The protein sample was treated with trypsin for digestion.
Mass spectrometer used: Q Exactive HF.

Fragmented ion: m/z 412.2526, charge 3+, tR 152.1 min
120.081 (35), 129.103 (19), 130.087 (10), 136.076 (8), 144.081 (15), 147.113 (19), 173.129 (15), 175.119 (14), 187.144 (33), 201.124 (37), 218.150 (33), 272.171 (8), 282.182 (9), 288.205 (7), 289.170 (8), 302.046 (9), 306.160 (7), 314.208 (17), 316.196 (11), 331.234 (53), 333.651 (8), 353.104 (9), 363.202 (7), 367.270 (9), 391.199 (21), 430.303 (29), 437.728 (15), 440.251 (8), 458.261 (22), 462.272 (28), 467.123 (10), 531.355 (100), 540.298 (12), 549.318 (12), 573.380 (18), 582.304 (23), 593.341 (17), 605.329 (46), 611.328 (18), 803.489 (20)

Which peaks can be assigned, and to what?
120.081 [immonium F], 129.103 [y1-18], 130.087 [y1-17], 147.113 [y1], 187.144 [a2], 201.124 [y2-17], 218.150 [y2], 314.208 [y3-17], 331.234 [y3], 391.199 [int(KDF)], 430.303 [y4], 440.251 [b4-18], 458.261 [b4], 531.355 [y5], 605.329 [b5]

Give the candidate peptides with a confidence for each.
TLKDFVTVLAK, 0.99

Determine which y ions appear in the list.
y1, y2, y3, y4 and y5.